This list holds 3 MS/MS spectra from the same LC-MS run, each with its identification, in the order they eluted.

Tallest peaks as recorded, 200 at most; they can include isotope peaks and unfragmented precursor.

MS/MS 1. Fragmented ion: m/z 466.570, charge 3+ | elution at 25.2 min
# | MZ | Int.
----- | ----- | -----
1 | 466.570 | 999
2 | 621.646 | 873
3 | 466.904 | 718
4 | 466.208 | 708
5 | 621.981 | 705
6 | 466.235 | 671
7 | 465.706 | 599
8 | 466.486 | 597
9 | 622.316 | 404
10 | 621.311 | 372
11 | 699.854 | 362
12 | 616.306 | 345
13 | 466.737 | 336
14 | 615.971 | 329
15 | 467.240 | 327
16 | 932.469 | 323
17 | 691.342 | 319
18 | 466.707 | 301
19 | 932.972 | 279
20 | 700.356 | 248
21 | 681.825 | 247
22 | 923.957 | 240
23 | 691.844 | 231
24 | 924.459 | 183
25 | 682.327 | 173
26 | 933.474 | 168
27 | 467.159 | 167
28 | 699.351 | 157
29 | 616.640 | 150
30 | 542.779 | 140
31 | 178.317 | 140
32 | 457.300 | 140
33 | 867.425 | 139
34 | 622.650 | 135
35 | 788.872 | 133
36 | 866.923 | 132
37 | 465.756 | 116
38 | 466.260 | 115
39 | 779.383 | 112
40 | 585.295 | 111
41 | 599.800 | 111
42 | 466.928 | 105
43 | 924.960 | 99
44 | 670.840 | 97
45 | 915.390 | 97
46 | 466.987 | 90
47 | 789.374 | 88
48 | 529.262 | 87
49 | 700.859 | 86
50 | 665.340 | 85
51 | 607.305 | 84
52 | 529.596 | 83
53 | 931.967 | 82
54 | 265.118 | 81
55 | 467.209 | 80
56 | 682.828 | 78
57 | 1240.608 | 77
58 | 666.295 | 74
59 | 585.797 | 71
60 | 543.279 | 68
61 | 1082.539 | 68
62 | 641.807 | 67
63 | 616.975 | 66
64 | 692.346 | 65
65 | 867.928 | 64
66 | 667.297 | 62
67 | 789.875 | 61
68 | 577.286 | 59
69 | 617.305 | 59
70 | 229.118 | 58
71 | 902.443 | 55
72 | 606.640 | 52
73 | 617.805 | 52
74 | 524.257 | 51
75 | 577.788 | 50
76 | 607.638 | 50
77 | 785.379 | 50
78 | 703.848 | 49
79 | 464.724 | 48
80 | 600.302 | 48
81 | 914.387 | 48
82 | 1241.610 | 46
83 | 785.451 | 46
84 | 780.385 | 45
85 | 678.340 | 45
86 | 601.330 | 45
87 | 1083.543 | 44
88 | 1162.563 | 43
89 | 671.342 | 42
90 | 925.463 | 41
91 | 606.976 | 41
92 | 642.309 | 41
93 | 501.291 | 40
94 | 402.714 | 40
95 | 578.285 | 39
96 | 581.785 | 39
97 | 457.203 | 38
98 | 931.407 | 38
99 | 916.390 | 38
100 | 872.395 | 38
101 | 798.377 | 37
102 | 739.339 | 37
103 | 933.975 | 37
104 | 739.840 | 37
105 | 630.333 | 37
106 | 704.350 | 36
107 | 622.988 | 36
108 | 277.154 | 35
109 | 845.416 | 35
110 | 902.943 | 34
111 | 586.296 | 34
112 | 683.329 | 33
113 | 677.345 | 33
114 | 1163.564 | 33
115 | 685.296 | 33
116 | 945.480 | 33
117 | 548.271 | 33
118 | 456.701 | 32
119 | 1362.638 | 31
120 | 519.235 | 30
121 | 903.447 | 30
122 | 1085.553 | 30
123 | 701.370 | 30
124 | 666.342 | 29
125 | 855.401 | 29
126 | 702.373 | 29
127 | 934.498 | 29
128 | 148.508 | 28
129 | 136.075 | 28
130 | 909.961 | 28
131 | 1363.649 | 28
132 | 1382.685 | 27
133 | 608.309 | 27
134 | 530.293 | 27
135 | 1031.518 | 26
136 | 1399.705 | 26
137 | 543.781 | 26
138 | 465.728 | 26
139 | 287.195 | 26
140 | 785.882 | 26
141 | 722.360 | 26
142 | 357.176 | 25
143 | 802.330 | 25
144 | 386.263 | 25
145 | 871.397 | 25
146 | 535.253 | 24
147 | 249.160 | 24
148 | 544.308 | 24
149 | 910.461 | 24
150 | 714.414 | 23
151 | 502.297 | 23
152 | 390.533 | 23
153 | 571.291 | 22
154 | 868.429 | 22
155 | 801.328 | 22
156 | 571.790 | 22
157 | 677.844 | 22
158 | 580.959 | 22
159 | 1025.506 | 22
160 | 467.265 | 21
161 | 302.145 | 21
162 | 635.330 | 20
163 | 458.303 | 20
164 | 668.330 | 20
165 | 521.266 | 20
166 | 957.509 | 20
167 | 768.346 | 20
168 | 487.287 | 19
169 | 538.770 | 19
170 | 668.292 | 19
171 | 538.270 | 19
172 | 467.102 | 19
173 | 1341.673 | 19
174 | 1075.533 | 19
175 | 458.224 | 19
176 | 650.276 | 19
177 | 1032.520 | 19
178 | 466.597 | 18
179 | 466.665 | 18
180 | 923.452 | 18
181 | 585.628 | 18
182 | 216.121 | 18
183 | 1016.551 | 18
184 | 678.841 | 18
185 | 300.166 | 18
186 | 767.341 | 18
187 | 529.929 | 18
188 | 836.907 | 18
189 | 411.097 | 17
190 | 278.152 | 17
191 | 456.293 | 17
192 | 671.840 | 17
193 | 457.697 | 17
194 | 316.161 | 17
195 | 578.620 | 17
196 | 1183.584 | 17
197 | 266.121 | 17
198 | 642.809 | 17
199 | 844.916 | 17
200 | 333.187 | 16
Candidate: VEQIGGIAC[Carbamidomethyl]HTGR
Confidence: almost certain
Chemical formula: C57H96N20O19S | Bond coverage: 12 of 12 | Neutral mass: 1396.688 Da | Order not shown by the fragments: none
Peak identities: p^3 (466.570), p^2 (699.351), y(11)^2 (585.295), c(12) (1240.608), y(11)^2 isotope (585.797), c(10) (1082.539), z(12)^2 (641.807), z(11)^2 (577.286), b(2) (229.118), b(10)-H2O^2 (524.257), z(11)^2 isotope (577.788), y(9)^2 (464.724), c(12) isotope (1241.610), c(8) (785.451), c(6) (601.330), c(10) isotope (1083.543), z(12)^2 isotope (642.309), z(11)^2 2nd isotope (578.285), z(7) (798.377), y(11)^2 2nd isotope (586.296), c(9) (945.480), z(8) (855.401), b(3) (357.176), c(5) (544.308), c(7) (714.414), y(11)^3 (390.533), z(10) (1025.506), y(10)^2 (521.266), c(4) (487.287), z(2) (216.121), y(3)-NH3 (316.161), c(11) (1183.584), z(12)^2 2nd isotope (642.809), y(3) (333.187)

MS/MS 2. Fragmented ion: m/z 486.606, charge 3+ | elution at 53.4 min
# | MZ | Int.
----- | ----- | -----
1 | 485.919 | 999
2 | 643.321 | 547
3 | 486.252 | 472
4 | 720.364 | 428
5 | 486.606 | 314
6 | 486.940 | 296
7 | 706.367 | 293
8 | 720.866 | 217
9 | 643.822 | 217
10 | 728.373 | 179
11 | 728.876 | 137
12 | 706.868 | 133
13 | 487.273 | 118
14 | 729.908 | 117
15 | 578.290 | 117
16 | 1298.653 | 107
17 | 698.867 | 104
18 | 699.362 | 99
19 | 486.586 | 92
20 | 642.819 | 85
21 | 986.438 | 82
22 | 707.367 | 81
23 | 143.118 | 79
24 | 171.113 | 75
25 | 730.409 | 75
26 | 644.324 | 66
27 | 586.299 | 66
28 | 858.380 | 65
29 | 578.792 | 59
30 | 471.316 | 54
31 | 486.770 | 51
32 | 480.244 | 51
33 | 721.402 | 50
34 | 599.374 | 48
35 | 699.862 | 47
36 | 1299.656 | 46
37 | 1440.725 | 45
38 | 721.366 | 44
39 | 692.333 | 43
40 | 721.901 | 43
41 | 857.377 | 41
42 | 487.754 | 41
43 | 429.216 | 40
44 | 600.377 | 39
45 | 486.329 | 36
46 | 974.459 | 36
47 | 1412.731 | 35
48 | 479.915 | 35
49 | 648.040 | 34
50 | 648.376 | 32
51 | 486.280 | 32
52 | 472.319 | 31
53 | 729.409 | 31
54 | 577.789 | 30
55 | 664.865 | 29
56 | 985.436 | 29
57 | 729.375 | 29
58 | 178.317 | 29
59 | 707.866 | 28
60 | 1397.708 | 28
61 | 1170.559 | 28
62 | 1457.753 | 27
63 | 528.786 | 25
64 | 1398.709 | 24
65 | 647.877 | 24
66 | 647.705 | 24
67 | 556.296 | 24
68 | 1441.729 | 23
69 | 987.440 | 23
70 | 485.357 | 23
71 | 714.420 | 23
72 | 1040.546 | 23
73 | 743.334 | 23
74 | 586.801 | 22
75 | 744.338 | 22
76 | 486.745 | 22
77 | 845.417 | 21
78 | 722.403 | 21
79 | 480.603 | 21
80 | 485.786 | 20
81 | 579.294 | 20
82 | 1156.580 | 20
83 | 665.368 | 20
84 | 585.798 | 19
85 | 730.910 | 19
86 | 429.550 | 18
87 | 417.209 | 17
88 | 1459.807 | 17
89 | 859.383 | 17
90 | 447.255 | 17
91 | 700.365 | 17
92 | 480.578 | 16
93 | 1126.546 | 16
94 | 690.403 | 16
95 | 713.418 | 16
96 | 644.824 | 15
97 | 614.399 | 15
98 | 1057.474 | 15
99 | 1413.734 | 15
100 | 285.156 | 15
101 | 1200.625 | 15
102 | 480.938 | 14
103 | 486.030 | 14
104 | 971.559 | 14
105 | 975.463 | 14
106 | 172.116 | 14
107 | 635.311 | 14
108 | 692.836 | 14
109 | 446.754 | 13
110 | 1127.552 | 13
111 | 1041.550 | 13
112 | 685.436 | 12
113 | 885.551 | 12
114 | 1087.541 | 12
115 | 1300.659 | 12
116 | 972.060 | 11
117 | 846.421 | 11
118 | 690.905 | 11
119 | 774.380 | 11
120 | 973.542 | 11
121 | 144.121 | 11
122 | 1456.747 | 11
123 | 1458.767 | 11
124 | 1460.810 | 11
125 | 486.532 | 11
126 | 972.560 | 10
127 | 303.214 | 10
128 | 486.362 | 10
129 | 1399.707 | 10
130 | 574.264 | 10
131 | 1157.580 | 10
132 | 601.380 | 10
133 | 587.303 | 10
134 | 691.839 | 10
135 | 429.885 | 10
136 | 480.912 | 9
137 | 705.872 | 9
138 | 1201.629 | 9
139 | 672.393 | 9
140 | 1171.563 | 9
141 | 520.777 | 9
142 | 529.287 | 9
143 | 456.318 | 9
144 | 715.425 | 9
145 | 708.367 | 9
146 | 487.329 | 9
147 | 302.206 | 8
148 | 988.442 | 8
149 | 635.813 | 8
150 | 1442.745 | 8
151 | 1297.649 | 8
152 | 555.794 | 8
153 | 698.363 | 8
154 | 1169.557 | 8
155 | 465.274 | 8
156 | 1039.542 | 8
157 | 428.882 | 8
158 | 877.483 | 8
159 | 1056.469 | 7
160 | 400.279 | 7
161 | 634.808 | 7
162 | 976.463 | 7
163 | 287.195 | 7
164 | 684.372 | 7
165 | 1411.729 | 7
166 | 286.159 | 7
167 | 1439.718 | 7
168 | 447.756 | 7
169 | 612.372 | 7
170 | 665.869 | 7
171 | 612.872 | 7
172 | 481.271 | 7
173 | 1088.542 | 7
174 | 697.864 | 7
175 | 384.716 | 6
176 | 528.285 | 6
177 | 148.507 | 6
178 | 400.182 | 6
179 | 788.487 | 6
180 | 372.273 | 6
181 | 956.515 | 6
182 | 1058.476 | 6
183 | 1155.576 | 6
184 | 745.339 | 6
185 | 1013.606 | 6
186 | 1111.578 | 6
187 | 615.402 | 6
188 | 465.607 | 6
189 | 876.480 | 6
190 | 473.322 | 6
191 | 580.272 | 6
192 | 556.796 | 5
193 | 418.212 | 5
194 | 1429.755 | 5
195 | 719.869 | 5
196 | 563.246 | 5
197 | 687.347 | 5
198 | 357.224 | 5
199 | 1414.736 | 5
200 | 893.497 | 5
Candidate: M[Oxidation]SPPQISAEILKK
Confidence: highly likely
Chemical formula: C64H112N16O20S | Bond coverage: 11 of 12 | Neutral mass: 1456.796 Da | Order not shown by the fragments: none
Peak identities: p^3 (486.606), p^3 isotope (486.940), p^3 2nd isotope (487.273), c(9) (974.459), z(12)^2 isotope (648.376), p^2 (729.409), c(12)^2 (664.865), z(12)^2 (647.877), c(8) (845.417), p-H2O^3 (480.603), c(12)^2 isotope (665.368), z(5) (614.399), c(11) (1200.625), p-H2O^3 isotope (480.938), c(9) isotope (975.463), z(6) (685.436), z(8) (885.551), c(10) (1087.541), c(8) isotope (846.421), c(7) (774.380), z(4)+H (486.362), c(5) (574.264), c(11) isotope (1201.629), p-CH4SO^3 (465.274), c(9) 2nd isotope (976.463), y(11)^2 (612.372), c(12)^2 2nd isotope (665.869), y(11)^2 isotope (612.872), p-H2O^3 2nd isotope (481.271), c(10) isotope (1088.542), y(7) (788.487), z(3) (372.273), z(9) (1013.606), z(5) isotope (615.402), p-CH4SO^3 isotope (465.607), c(6) (687.347)
Another precursor seems to contribute: GINDYYNQALKR (3+), giving b(2) (171.113), b(3) (285.156), y(2) (303.214), b(4) (400.182), b(5) (563.246), y(11) (1397.708)

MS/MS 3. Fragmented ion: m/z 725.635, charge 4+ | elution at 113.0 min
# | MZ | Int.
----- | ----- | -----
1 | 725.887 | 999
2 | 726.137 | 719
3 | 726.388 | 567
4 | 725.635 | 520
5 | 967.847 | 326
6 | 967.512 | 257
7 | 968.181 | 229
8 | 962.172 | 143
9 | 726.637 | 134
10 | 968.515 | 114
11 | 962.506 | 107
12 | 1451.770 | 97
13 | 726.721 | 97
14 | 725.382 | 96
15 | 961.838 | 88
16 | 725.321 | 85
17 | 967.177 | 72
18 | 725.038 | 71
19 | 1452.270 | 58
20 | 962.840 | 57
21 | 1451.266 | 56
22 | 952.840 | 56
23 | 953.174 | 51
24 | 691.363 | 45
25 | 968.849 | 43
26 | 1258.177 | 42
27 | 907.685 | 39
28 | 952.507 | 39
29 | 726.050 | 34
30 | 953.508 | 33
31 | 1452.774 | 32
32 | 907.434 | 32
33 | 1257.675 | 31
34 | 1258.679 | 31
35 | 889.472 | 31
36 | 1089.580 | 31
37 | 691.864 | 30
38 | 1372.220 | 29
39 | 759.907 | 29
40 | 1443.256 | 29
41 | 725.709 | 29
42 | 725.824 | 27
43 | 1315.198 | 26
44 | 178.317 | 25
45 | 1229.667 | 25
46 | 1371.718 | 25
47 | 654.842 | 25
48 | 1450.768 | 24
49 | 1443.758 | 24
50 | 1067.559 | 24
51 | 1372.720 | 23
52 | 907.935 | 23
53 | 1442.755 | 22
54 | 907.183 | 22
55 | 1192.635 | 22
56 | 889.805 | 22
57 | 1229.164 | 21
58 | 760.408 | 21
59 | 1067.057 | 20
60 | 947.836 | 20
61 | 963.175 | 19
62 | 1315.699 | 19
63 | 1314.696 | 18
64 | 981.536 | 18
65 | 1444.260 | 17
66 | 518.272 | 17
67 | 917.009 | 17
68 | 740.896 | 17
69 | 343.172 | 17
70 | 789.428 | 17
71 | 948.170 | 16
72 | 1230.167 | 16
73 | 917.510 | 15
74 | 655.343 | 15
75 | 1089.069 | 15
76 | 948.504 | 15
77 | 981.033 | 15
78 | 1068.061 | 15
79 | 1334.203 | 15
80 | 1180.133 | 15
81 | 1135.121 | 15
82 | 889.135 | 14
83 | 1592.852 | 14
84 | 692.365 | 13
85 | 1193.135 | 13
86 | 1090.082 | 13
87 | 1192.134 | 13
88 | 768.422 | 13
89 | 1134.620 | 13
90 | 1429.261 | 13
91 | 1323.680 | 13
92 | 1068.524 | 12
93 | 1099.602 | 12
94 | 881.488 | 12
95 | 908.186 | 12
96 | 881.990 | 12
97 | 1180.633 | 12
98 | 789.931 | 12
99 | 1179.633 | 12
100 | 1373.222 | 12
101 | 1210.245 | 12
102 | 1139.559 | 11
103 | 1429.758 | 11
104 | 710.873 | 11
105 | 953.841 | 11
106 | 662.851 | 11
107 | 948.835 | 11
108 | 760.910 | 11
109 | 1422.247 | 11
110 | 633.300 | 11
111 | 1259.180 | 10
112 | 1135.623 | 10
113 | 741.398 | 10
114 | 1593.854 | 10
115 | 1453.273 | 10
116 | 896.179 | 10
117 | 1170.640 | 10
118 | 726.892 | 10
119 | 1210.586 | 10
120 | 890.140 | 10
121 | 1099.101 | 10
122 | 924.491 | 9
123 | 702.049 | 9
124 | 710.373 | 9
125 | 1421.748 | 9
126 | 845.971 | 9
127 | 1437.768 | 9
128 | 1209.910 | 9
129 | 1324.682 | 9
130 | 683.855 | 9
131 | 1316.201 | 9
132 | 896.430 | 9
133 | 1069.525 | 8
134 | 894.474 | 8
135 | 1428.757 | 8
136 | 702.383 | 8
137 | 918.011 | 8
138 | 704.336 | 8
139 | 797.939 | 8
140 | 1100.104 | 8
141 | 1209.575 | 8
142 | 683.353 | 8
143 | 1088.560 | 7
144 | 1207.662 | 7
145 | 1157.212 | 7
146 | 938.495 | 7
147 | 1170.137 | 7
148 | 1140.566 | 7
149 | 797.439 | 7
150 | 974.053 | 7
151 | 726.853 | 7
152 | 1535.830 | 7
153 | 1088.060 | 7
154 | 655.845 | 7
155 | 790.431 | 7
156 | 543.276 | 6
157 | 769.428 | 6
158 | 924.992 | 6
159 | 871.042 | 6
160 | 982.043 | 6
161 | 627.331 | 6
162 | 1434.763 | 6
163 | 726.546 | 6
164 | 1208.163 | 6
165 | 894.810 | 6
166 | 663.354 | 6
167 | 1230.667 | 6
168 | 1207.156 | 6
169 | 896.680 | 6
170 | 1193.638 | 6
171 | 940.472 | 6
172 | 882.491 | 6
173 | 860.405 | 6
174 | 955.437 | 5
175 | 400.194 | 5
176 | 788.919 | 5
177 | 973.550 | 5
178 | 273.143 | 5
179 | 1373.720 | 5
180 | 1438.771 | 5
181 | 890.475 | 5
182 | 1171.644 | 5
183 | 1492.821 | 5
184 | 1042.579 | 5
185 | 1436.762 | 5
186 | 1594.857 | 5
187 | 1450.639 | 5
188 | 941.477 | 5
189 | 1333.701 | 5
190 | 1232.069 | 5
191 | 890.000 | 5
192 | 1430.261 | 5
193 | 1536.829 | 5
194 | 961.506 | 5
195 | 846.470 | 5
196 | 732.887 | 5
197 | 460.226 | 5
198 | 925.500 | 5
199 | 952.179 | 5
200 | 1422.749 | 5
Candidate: FAGPQDANHLAAILVGAPSLDGKPVGNNR
Confidence: almost certain
Chemical formula: C127H203N39O39 | Bond coverage: 21 of 28 | Neutral mass: 2898.511 Da | Order not shown by the fragments: F1-A2, G3-Q5, N8-H9, P18-S19, D21-G22, K23-P24
Peak identities: p^4 isotope (725.887), p^4 2nd isotope (726.137), p^4 3rd isotope (726.388), p^4 (725.635), p^3 (967.177), y(14)^2 (691.363), c(26)^2 isotope (1258.177), c(26)^2 (1257.675), c(26)^2 2nd isotope (1258.679), z(27)^3 isotope (889.472), y(14)^2 isotope (691.864), c(28)^2 isotope (1372.220), b(15)^2 (759.907), c(27)^2 isotope (1315.198), c(25)^2 isotope (1229.667), c(28)^2 (1371.718), z(13)^2 (654.842), c(22)^2 isotope (1067.559), c(28)^2 2nd isotope (1372.720), z(24)^2 isotope (1192.635), z(27)^3 2nd isotope (889.805), c(25)^2 (1229.164), b(15)^2 isotope (760.408), c(22)^2 (1067.057), c(27)^2 2nd isotope (1315.699), c(27)^2 (1314.696), c(20)^2 isotope (981.536), c(5) (518.272), z(19)^2 (917.009), y(15)^2 (740.896), z(16)^2 (789.428), c(25)^2 2nd isotope (1230.167), z(19)^2 isotope (917.510), z(13)^2 isotope (655.343), c(20)^2 (981.033), c(22)^2 2nd isotope (1068.061), c(24)^2 isotope (1180.133), z(23)^2 isotope (1135.121), z(27)^3 (889.135), c(16) (1592.852), y(14)^2 2nd isotope (692.365), z(24)^2 2nd isotope (1193.135), z(24)^2 (1192.134), z(7) (768.422), z(23)^2 (1134.620), c(13) (1323.680), c(10) (1068.524), z(22)^2 isotope (1099.602), z(18)^2 (881.488), z(18)^2 isotope (881.990), c(24)^2 2nd isotope (1180.633), z(16)^2 isotope (789.931), c(24)^2 (1179.633), c(28)^2 3rd isotope (1373.222), c(11) (1139.559), b(14)^2 isotope (710.873), y(13)^2 (662.851), b(15)^2 2nd isotope (760.910), c(6) (633.300), c(26)^2 3rd isotope (1259.180), z(23)^2 2nd isotope (1135.623), y(15)^2 isotope (741.398), c(16) isotope (1593.854), z(27)^3 3rd isotope (890.140), z(22)^2 (1099.101), c(19)^2 (924.491), b(14)^2 (710.373), z(17)^2 (845.971), c(13) isotope (1324.682), z(14)^2 isotope (683.855), c(27)^2 3rd isotope (1316.201), c(10) isotope (1069.525), y(27)^3 (894.474), z(19)^2 2nd isotope (918.011), c(7) (704.336), y(16)^2 isotope (797.939), z(22)^2 2nd isotope (1100.104), z(14)^2 (683.353), c(11) isotope (1140.566), y(16)^2 (797.439), z(20)^2 isotope (974.053), c(15) (1535.830), z(13)^2 2nd isotope (655.845), z(16)^2 2nd isotope (790.431), z(5) (543.276), z(7)+H (769.428), c(19)^2 isotope (924.992), c(20)^2 2nd isotope (982.043), y(12)^2 (627.331), y(27)^3 isotope (894.810), y(13)^2 isotope (663.354), c(25)^2 3rd isotope (1230.667), z(24)^2 3rd isotope (1193.638), z(9) (940.472), z(18)^2 2nd isotope (882.491), y(16)-NH3^2 (788.919), z(20)^2 (973.550), z(2) (273.143), c(16) 2nd isotope (1594.857), z(9)+H (941.477), c(15) isotope (1536.829), z(17)^2 isotope (846.470), z(15)^2 (732.887), y(4) (460.226), c(19)^2 2nd isotope (925.500)

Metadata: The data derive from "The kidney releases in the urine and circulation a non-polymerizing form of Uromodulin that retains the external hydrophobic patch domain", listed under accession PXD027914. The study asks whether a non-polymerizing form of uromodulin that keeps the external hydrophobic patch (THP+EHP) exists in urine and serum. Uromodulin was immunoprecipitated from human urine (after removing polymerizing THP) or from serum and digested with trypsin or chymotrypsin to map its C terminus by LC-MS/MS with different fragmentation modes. Conditions of this sample: organism: Homo sapiens; method: Orbitrap Fusion Lumos, trypsin digest, EThcD. Protein cleavage by trypsin. Fragmented by EThcD.